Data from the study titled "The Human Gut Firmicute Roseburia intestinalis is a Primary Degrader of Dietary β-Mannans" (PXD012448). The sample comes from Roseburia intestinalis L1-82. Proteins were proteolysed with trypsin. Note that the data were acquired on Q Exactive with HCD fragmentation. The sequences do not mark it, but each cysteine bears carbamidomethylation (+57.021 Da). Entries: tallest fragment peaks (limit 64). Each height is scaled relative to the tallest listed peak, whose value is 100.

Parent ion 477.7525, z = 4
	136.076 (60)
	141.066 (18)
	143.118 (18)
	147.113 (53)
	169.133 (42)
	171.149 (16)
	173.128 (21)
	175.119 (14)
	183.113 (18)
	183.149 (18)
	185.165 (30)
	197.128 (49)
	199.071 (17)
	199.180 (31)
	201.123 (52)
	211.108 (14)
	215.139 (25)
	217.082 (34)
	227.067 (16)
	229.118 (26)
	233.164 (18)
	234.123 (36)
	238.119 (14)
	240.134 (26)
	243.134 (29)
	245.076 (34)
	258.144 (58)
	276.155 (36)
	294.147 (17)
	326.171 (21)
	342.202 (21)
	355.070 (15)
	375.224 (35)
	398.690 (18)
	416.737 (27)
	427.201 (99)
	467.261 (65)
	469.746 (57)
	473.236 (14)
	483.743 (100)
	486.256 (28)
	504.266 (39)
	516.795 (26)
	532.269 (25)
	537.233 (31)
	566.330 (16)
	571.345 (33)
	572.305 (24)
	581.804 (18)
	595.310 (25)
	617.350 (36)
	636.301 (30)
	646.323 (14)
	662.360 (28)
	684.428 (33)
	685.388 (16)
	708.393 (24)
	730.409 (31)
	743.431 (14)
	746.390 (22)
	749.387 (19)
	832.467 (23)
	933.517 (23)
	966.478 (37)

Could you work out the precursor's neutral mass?
That works out to 1906.981 Da: (m/z − 1.00728) × 4.

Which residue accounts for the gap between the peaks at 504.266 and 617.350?
The step is 113.084; leucine or isoleucine (L/I) has residue mass 113.084 and matches it.

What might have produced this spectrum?
KAGWDTHGLPVELEVEK
Chance of being right: 99%

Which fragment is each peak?
y1 (147.113) | y2 (276.155) | y3 (375.224) | y4 (504.266) | y5 (617.350) | y6 (746.390) | b7^2+ (398.690) | b8^2+ (427.201) | b9 (966.478) | b9^2+ (483.743) | b10^2+ (532.269) | b11^2+ (581.804) | b12^2+ (646.323) | y2-H2O (258.144) | y4-H2O (486.256) | b2-NH3 (183.113) | b3-NH3 (240.134) | int(PVE) (326.171) | int(VEL) (342.202)
Another precursor seems to contribute: TKDLLILVDQM(ox)K, 3+, precursor 478.28. Ions: y2 (294.147) | y4 (537.233) | b5 (571.345) | y5 (636.301) | b6 (684.428) | y6 (749.387)